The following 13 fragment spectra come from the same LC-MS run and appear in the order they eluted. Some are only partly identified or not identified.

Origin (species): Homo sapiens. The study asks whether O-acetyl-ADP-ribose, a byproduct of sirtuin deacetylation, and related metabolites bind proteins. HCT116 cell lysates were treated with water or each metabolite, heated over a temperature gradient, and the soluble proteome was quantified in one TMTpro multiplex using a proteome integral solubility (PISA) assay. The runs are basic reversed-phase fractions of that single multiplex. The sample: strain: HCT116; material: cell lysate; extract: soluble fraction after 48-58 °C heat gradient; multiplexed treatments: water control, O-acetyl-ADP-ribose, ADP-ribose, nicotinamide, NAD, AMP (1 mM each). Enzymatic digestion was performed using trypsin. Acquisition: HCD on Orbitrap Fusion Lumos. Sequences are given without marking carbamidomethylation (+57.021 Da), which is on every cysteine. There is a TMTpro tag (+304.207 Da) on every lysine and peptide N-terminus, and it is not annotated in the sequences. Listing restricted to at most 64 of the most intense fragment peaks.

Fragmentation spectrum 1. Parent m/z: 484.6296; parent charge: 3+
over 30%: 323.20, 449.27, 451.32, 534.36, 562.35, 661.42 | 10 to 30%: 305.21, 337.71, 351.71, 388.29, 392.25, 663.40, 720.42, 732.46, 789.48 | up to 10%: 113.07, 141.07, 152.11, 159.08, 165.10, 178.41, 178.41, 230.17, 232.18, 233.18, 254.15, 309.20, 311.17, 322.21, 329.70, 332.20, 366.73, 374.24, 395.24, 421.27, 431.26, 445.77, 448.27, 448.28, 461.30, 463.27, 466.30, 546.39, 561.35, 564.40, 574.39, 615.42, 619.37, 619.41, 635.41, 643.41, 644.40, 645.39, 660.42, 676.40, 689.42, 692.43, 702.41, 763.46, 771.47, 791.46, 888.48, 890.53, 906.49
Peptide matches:
#1 SLGTQP[Oxidation]PK (speculative, 25%)
#2 SLGTQPP[Oxidation]K (speculative, 25%)
#3 SGLTQP[Oxidation]PK (speculative, 20%)
Peak assignments under the best match: 141.07 (internal GT-H2O); 159.08 (internal GT); 305.21 (tag ion); 392.25 (b1); 395.24 (y4++); 445.77 (y5++); 451.32 (y1); 534.36 (a3); 562.35 (b3); 635.41 (a4); 643.41 (y3-H2O); 644.40 (y3-NH3); 645.39 (b4-H2O); 661.42 (y3); 663.40 (b4); 763.46 (a5); 771.47 (y4-H2O); 789.48 (y4); 791.46 (b5); 890.53 (y5)

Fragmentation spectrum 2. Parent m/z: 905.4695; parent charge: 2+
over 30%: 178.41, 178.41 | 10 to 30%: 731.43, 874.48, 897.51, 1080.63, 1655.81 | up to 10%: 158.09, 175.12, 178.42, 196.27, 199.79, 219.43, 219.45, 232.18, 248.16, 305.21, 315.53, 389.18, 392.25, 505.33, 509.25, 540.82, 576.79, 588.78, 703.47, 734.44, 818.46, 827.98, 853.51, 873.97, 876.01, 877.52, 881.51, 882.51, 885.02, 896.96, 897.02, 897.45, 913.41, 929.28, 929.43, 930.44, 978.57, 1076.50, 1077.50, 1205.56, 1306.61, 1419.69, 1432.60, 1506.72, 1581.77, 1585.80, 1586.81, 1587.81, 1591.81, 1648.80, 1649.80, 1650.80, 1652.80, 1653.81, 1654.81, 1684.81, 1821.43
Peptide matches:
#1 SLTQFPPSQSEER (fair, 80%)
Peak assignments: 158.09 (y1-NH3); 175.12 (y1); 305.21 (tag ion); 392.25 (b1); 505.33 (b2); 734.44 (b4); 853.51 (a5); 881.51 (b5); 929.43 (y8); 1076.50 (y9); 1077.50 (y9 M+1)

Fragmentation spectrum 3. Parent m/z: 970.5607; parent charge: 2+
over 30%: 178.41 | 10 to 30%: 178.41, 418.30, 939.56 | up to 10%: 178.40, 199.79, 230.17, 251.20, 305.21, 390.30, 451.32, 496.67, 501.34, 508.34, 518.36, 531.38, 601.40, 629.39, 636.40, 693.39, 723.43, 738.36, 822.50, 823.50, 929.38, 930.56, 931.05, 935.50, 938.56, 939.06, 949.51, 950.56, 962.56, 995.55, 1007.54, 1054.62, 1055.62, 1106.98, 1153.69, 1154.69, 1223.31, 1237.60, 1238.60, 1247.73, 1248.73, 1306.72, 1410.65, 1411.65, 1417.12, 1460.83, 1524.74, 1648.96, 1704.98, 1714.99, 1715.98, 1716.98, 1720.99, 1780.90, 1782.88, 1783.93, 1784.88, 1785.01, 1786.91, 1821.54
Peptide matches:
#1 LM[Oxidation]QPSLQVSQGK (good, 90%)
Calculated mass: 1939.1058 Da
Mass error: +0.6 ppm
Cleavage: one end was not made by the enzyme
Order not fixed by the main ion series: M2-Q3, P4-L6
Peak assignments: 305.21 (tag ion); 390.30 (a1); 418.30 (b1); 451.32 (y1); 501.34 (b2-CH4SO); 508.34 (y2); 629.39 (b3-CH4SO); 636.40 (y3); 693.39 (b3); 723.43 (y4); 822.50 (y5); 938.56 (parent-CH4SO++); 950.56 (y6); 1054.62 (b7-CH4SO); 1055.62 (b7-CH4SO M+1); 1153.69 (b8-CH4SO); 1247.73 (y9); 1248.73 (y9 M+1)

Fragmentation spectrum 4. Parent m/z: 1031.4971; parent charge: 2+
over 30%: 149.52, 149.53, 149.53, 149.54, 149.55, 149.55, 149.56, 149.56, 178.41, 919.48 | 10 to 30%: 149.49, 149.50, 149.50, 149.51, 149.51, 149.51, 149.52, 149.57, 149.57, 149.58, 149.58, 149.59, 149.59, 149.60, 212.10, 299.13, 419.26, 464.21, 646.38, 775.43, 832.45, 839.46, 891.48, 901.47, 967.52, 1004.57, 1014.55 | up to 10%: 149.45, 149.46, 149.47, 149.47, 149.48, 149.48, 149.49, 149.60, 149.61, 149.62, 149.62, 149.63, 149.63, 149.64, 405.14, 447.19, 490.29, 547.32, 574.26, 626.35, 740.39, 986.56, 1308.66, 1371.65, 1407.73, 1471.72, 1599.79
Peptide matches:
#1 SSFGGVQM[Oxidation]EQVQPNSF (fair, 80%)
Peak assignments: 447.19 (y4-NH3); 464.21 (y4); 574.26 (y5-H2O); 626.35 (b3); 740.39 (b5); 839.46 (b6); 967.52 (b7); 1371.65 (b10)

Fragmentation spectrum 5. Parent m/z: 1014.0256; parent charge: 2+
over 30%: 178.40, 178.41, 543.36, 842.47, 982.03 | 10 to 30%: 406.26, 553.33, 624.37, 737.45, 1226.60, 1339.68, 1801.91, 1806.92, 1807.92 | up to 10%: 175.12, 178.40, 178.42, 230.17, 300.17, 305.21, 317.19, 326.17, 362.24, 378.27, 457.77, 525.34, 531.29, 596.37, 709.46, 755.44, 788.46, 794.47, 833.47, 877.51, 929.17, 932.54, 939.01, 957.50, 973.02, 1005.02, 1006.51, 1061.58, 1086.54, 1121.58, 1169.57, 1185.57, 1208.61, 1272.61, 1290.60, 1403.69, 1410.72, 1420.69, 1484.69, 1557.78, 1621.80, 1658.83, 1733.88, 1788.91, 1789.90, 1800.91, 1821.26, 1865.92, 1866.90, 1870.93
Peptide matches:
#1 TFAIGM[Oxidation]EDSPDLLAAR (firm, 99%)
Calculated mass: 2026.0366 Da
Mass error: +0.0 ppm
Cleavage: one end was not made by the enzyme
Order not fixed by the main ion series: P10-D11
Peak assignments: 175.12 (y1); 300.17 (y3-NH3); 305.21 (tag ion); 317.19 (y3); 326.17 (internal PDL); 378.27 (a1); 406.26 (b1); 525.34 (a2); 543.36 (y5); 553.33 (b2); 596.37 (a3); 624.37 (b3); 709.46 (a4); 737.45 (b4); 755.44 (y7); 794.47 (b5); 842.47 (y8); 877.51 (b6-CH4SO); 957.50 (y9); 982.03 (parent-CH4SO++); 1005.02 (parent-H2O++); 1086.54 (y10); 1121.58 (b8-CH4SO); 1169.57 (y11-CH4SO); 1185.57 (b8); 1208.61 (b9-CH4SO); 1226.60 (y12-CH4SO); 1272.61 (b9); 1290.60 (y12); 1339.68 (y13-CH4SO); 1403.69 (y13); 1410.72 (y14-CH4SO); 1420.69 (b11-CH4SO); 1484.69 (b11); 1557.78 (y15-CH4SO); 1621.80 (y15)

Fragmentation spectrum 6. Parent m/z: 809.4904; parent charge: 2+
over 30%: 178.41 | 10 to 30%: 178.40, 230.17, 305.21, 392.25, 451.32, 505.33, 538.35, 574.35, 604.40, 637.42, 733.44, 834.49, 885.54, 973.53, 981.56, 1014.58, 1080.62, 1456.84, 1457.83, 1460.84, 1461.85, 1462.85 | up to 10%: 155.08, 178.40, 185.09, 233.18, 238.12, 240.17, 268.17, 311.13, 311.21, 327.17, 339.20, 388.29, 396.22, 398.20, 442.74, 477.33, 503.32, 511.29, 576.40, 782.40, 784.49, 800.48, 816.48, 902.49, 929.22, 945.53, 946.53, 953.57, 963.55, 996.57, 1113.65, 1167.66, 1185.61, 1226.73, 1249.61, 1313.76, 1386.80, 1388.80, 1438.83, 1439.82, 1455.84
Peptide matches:
#1 SLVETFVSK (firm, 99%)
Calculated mass: 1616.9635 Da
Mass error: +1.7 ppm
Cleavage: one end was not made by the enzyme
Order not fixed by the main ion series: none
Peak assignments: 305.21 (tag ion); 392.25 (b1); 451.32 (y1); 477.33 (a2); 505.33 (b2); 538.35 (y2); 576.40 (a3); 604.40 (b3); 637.42 (y3); 733.44 (b4); 784.49 (y4); 800.48 (parent-H2O++); 816.48 (b5-H2O); 834.49 (b5); 885.54 (y5); 953.57 (a6); 963.55 (b6-H2O); 981.56 (b6); 996.57 (y6-H2O); 1014.58 (y6); 1080.62 (b7); 1113.65 (y7); 1167.66 (b8); 1226.73 (y8)

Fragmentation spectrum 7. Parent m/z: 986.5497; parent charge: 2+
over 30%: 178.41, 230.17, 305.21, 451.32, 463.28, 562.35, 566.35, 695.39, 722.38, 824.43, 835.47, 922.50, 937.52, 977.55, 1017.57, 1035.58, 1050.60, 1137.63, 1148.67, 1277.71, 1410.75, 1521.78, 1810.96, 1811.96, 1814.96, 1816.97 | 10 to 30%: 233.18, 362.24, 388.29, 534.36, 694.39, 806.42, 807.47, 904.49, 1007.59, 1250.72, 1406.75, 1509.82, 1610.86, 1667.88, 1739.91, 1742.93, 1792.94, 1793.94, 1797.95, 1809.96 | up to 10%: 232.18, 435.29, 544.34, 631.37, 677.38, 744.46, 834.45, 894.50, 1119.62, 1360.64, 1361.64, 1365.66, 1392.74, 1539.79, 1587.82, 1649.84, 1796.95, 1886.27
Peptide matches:
#1 GTVCLSILEEDK (firm, 99%)
Calculated mass: 1971.0844 Da
Mass error: +0.2 ppm
Cleavage: one end was not made by the enzyme
Order not fixed by the main ion series: none
Peak assignments: 305.21 (tag ion); 362.24 (b1); 435.29 (a2); 451.32 (y1); 463.28 (b2); 534.36 (a3); 544.34 (b3-H2O); 562.35 (b3); 566.35 (y2); 677.38 (y3-H2O); 694.39 (a4); 695.39 (y3); 722.38 (b4); 806.42 (y4-H2O); 807.47 (a5); 824.43 (y4); 835.47 (b5); 894.50 (a6); 904.49 (b6-H2O); 922.50 (b6); 937.52 (y5); 977.55 (parent-H2O++); 1007.59 (a7); 1017.57 (b7-H2O); 1035.58 (b7); 1050.60 (y6); 1119.62 (y7-H2O); 1137.63 (y7); 1148.67 (b8); 1250.72 (y8); 1277.71 (b9); 1392.74 (y9-H2O); 1406.75 (b10); 1410.75 (y9); 1509.82 (y10); 1521.78 (b11); 1610.86 (y11)

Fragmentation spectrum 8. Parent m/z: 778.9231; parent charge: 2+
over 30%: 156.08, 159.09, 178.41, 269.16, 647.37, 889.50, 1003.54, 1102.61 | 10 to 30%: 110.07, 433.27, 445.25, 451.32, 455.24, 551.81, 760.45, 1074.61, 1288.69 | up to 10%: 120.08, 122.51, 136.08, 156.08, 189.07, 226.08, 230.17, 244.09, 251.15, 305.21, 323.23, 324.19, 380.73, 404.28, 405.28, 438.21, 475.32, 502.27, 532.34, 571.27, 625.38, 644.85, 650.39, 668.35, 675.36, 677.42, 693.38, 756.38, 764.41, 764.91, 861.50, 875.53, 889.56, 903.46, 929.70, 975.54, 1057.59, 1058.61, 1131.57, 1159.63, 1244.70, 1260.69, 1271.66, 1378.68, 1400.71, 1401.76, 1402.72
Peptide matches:
#1 QVDLENVWLH (firm, 99%)
Calculated mass: 1555.8319 Da
Mass error: -0.2 ppm
Cleavage: one end was not made by the enzyme
Order not fixed by the main ion series: none
Peak assignments: 110.07 (imm H); 156.08 (y1); 159.09 (imm W); 226.08 (internal EN-H2O); 244.09 (internal EN); 251.15 (y2-H2O); 269.16 (y2); 305.21 (tag ion); 405.28 (a1); 433.27 (b1); 455.24 (y3); 532.34 (b2); 647.37 (b3); 668.35 (y5); 760.45 (b4); 861.50 (a5); 889.50 (b5); 975.54 (a6); 1003.54 (b6); 1074.61 (a7); 1102.61 (b7); 1260.69 (a8); 1271.66 (b8-NH3); 1288.69 (b8); 1401.76 (b9)

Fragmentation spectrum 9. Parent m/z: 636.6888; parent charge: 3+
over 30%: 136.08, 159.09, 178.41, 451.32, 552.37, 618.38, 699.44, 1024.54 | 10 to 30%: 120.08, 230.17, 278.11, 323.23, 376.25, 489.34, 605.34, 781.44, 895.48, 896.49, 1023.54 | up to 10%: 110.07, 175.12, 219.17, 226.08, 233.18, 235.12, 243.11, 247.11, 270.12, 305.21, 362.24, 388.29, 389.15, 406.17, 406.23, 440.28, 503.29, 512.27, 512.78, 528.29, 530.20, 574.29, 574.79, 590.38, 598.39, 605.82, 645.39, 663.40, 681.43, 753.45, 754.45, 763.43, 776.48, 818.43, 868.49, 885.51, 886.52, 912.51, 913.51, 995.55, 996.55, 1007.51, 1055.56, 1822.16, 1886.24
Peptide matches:
#1 ALEYNQWFTK (firm, 99%)
Calculated mass: 1907.0438 Da
Mass error: +0.4 ppm
Cleavage: one end was not made by the enzyme
Order not fixed by the main ion series: none
Peak assignments: 120.08 (imm F); 136.08 (imm Y); 159.09 (imm W); 243.11 (internal NQ); 278.11 (internal YN); 305.21 (tag ion); 376.25 (b1); 406.17 (internal YNQ); 451.32 (y1); 489.34 (b2); 552.37 (y2); 590.38 (a3); 618.38 (b3); 681.43 (y3-H2O); 699.44 (y3); 753.45 (a4); 763.43 (b4-H2O); 781.44 (b4); 868.49 (y4-NH3); 885.51 (y4); 895.48 (b5); 995.55 (a6); 996.55 (y5-NH3); 1023.54 (b6)

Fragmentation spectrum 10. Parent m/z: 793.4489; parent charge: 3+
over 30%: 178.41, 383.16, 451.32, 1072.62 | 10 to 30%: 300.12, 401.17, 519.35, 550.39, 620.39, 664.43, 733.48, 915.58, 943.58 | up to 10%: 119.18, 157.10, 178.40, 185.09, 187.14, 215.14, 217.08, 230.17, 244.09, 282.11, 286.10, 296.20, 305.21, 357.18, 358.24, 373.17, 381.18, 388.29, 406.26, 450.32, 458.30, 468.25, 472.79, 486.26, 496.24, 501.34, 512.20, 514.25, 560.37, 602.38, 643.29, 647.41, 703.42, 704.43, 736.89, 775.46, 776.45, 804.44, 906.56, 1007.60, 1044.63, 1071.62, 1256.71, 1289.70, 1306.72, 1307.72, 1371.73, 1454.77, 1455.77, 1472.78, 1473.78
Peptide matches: unidentified

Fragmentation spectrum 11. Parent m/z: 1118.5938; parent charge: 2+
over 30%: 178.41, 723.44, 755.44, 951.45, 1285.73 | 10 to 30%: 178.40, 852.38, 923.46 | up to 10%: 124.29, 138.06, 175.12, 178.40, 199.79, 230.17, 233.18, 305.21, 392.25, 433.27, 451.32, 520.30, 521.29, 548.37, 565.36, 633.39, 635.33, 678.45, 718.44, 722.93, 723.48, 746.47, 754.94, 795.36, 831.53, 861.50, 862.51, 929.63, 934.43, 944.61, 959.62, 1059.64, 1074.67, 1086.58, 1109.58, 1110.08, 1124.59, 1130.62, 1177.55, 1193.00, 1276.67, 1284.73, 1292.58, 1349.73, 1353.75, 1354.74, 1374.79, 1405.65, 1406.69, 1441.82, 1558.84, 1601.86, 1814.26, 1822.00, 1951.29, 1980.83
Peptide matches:
#1 SENCGVPEDLLN[Ammonia-loss]GLK (fair, 70%)
Peak assignments: 305.21 (tag ion); 392.25 (b1); 451.32 (y1); 521.29 (b2); 635.33 (b3); 718.44 (y4); 795.36 (b4); 831.53 (y5); 852.38 (b5); 923.46 (a6); 934.43 (b6-NH3); 944.61 (y6); 951.45 (b6); 1059.64 (y7); 1109.58 (parent-H2O++); 1110.08 (parent-NH3++); 1177.55 (b8); 1285.73 (y9); 1292.58 (b9); 1405.65 (b10); 1441.82 (y11); 1601.86 (y12)

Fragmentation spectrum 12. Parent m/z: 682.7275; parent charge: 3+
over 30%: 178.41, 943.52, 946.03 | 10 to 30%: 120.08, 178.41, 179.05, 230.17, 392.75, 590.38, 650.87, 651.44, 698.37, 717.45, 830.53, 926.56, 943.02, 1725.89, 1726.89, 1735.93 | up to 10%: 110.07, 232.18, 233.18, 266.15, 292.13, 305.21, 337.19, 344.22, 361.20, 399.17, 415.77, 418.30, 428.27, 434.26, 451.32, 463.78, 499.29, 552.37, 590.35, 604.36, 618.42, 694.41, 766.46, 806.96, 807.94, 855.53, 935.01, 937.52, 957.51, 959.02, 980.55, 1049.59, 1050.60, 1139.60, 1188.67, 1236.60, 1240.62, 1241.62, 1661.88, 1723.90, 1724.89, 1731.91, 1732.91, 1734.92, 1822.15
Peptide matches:
#1 Q[Deamidated]FLFRPWDVTK (good, 90%)
Calculated mass: 2045.1595 Da
Mass error: +0.6 ppm
Order not fixed by the main ion series: F2-L3, F4-R5, P6-W7
Peak assignments: 120.08 (imm F); 305.21 (tag ion); 434.26 (b1); 451.32 (y1); 499.29 (b5++); 552.37 (y2); 651.44 (y3); 694.41 (b3); 698.37 (b8++); 766.46 (y4); 806.96 (y10++); 980.55 (b5-NH3); 1049.59 (y6); 1050.60 (y6 M+1); 1188.67 (y7-NH3)

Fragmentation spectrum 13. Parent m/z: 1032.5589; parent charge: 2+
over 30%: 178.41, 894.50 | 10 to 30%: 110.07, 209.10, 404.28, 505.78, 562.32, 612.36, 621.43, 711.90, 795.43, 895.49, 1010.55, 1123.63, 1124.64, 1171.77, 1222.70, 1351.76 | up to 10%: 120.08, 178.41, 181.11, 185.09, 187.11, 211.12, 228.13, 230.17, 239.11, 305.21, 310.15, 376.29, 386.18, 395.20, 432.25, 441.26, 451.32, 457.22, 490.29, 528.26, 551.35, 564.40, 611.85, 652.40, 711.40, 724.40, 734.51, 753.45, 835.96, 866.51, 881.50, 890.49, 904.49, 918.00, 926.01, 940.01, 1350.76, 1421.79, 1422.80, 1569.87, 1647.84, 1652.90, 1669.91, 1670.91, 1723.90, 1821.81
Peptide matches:
#1 VFTTQELVQAFTHAPA (firm, 99%)
Calculated mass: 2063.1012 Da
Mass error: +1.0 ppm
Cleavage: one end was not made by the enzyme
Order not fixed by the main ion series: F11-T12, H13-A14, P15-A16
Peak assignments: 110.07 (imm H); 120.08 (imm F); 187.11 (y2); 305.21 (tag ion); 310.15 (internal THA); 376.29 (a1); 386.18 (internal FTH); 395.20 (y4); 404.28 (b1); 457.22 (internal AFTH); 551.35 (b2); 652.40 (b3); 753.45 (b4); 881.50 (b5); 1010.55 (b6); 1123.63 (b7); 1124.64 (b7 M+1); 1222.70 (b8); 1350.76 (b9); 1421.79 (b10); 1422.80 (b10 M+1); 1652.90 (b12-NH3); 1669.91 (b12)